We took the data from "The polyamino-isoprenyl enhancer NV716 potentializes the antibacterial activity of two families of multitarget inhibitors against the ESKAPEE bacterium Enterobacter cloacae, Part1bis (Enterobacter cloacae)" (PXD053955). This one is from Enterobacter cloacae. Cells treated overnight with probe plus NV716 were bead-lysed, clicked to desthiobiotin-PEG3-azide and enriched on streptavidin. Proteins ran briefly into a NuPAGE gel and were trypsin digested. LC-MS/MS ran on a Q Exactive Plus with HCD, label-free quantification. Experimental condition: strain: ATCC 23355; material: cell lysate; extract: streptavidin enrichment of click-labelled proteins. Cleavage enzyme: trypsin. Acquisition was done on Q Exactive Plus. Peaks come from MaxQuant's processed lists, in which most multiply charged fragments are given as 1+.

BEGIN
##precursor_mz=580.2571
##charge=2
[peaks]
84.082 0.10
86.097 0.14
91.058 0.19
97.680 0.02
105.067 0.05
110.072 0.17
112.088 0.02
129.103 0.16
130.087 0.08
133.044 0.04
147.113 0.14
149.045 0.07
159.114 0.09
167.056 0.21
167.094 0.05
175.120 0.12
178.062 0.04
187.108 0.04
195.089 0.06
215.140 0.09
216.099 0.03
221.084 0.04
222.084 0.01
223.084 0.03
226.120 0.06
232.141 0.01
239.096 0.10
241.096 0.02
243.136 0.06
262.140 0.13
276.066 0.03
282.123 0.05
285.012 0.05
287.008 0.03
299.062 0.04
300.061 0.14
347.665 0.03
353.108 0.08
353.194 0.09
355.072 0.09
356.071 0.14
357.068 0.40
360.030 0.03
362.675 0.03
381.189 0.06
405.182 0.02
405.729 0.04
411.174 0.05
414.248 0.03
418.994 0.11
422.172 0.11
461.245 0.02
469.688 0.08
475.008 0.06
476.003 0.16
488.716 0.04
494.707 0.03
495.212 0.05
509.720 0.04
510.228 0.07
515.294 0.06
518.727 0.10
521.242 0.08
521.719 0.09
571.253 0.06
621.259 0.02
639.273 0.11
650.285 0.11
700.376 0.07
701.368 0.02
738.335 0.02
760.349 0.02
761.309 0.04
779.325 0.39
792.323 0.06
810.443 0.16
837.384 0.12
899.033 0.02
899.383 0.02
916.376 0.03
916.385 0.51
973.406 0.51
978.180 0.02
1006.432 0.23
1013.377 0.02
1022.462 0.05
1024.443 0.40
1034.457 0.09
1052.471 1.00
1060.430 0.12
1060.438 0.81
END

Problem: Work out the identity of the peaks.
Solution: {"y9": 1060.44, "y8": 973.41, "y7": 916.39, "y6": 779.33, "imm(H)": 110.07, "y1-18": 129.10, "y1": 147.11, "y2": 262.14, "b6": 639.27, "y5": 650.29, "y3": 422.17, "imm(K-17)": 84.08, "a2": 159.11, "a4": 353.19, "y9-18(2+)": 521.72, "y1-17": 130.09, "y4": 521.24, "b5": 510.23, "b3-18": 226.12, "parent-18(2+)": 571.25, "b4": 381.19, "internal SGH": 282.12, "imm(C(cam))": 133.04, "y6-18": 761.31, "b2": 187.11, "b6-18": 621.26, "b7": 738.34}

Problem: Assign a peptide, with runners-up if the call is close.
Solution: VSGHEEVC[Carbamidomethyl]DK (0.99)

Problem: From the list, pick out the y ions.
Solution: y1, y2, y3, y4, y5, y6, y7, y8 and y9.

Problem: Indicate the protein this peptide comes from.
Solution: Membrane protein (TUM16652_48700, A0ABD0BY16), residues 63 to 72 (not unique: other genes encoding it, 2).